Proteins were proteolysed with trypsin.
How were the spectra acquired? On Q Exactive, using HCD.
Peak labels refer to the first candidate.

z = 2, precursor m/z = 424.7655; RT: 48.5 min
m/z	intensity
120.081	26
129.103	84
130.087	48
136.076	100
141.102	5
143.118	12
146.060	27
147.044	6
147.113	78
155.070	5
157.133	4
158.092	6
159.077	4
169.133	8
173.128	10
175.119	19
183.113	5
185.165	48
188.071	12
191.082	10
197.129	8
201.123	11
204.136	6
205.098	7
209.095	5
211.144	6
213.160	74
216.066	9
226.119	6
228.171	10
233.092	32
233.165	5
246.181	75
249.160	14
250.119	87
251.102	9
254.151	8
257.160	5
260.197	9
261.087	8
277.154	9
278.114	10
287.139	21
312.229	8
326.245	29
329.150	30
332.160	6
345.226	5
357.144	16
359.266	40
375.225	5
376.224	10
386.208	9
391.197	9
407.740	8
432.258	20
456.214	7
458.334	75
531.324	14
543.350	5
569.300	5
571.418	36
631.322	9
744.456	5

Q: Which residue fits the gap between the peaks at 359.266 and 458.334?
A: The gap amounts to 99.068; the matching residue is valine (V) at residue mass 99.068.

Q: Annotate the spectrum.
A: 147.11: y1 +K, 246.18: y2 +V, 359.27: y3 +I, 458.33: y4 +V, 571.42: y5 +I, 278.11: b2 +NY, 391.20: b3 +I, 129.10: y1-H2O, 130.09: y1-NH3, 228.17: y2-H2O, 261.09: b2-NH3, 250.12: a2, 185.17: int. IV-CO, 213.16: int. IV, 249.16: int. YI-CO, 277.15: int. YI, 312.23: int. VIV, 326.25: int. IVI, 376.22: int. YIV, 136.08: immonium Y

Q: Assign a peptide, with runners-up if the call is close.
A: NYIVIVK
Chance of being right: 98%